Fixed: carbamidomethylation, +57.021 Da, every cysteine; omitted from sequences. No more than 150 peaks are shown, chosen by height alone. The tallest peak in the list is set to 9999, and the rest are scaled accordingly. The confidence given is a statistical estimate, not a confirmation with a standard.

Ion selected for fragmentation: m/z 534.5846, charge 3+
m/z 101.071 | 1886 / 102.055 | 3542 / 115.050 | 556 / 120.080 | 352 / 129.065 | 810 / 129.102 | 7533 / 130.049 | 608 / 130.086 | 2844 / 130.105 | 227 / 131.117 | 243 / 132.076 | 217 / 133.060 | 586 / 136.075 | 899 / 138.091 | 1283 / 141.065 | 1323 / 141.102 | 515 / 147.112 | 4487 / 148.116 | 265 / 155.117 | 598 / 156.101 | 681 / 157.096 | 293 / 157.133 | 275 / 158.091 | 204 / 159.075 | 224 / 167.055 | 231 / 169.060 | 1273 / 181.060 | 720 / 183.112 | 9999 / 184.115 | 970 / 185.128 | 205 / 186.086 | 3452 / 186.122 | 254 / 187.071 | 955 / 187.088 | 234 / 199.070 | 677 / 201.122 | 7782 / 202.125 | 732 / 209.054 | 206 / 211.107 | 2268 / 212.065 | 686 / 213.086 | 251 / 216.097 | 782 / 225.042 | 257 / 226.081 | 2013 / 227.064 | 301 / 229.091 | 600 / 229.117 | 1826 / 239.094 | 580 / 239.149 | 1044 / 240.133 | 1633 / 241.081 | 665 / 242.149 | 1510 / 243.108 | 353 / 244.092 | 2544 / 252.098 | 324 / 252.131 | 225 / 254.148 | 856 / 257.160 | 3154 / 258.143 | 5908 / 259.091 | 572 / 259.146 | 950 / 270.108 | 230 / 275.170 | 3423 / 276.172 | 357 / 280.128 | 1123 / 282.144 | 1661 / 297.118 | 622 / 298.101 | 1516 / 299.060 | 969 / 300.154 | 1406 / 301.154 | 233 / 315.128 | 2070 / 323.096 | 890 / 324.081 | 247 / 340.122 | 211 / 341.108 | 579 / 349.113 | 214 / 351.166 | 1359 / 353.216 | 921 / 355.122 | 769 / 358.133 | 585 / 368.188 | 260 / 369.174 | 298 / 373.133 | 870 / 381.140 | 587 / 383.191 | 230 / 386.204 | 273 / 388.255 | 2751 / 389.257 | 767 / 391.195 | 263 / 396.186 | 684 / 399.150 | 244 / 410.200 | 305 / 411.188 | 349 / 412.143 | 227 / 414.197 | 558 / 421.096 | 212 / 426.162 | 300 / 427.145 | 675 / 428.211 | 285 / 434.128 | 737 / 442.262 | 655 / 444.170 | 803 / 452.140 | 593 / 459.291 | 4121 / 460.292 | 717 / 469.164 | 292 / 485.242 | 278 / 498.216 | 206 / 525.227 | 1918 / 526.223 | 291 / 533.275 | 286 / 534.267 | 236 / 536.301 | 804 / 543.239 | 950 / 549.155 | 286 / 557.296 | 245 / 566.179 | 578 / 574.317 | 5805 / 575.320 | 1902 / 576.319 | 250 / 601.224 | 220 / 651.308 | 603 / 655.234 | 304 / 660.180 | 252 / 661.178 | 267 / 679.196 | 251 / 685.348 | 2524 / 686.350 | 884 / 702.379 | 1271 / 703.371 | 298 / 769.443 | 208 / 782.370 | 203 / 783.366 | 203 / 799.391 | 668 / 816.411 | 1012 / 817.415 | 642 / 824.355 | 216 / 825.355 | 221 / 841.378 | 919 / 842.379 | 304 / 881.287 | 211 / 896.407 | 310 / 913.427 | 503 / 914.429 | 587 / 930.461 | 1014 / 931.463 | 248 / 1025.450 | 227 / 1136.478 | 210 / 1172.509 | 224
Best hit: EVANEENNQDALQK
Confidence in the match: high, 99%
Intensity explained: 67%; Cleavages seen: 12 of 13; Source protein: Large ribosomal subunit protein bL17 (rplQ, P20277); Species: Bacillus subtilis; Neutral mass: 1600.732 Da; Termini: one end was not made by the enzyme; Residues the ladder does not order: E1-V2
Ion assignments: y1 = 147.11, y2 = 275.17, y2++ = 138.09, y3 = 388.26, y4 = 459.29, y5 = 574.32, y6 = 702.38, y7 = 816.41, y8 = 930.46, b2 = 229.12, b3 = 300.15, b4 = 414.20, b5 = 543.24, y1-H2O = 129.10, y1-NH3 = 130.09, y2-H2O = 257.16, y2-NH3 = 258.14, y4-NH3 = 442.26, y5-NH3 = 557.30, y6-NH3 = 685.35, y7-NH3 = 799.39, y8-NH3 = 913.43, b2-H2O = 211.11, b3-H2O = 282.14, b4-H2O = 396.19, b5-H2O = 525.23, a1 = 102.06, a2 = 201.12, a4 = 386.20, internal AL-CO = 157.13, internal AN-CO = 158.09, internal DA-CO = 159.08, internal AL = 185.13, internal AN = 186.09, internal DA = 187.07, internal NE-CO = 216.10, internal NE-H2O = 226.08, internal NN = 229.09, internal EE-H2O = 241.08, internal LQ = 242.15, internal NQ = 243.11, internal NE = 244.09, internal EE = 259.09, internal ANE-H2O = 297.12, internal ANE = 315.13, internal ENN-H2O = 340.12, internal NEE-H2O = 355.12, internal ENN = 358.13, internal NEE = 373.13, internal QDAL = 428.21, internal ANEE = 444.17, Imm-Q = 101.07, y1-H2O isotope = 130.11, y1 isotope = 148.12, internal AN isotope = 187.09, a2 isotope = 202.13, y2-NH3 isotope = 259.15, y2 isotope = 276.17, b3 isotope = 301.15, y3 isotope = 389.26, y4 isotope = 460.29, y5 isotope = 575.32, y5 2nd isotope = 576.32, y6-NH3 isotope = 686.35, y7 isotope = 817.42, y8 isotope = 931.46

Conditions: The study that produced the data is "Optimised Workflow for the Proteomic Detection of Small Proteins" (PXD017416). Origin (species): Bacillus subtilis subsp. subtilis str. 168. Conditions of this sample: strain: 168 trp+; material: cells (intracellular proteins); extract: Lys-C digest; method: Q Exactive, HCD. Ion dissociation was performed by HCD.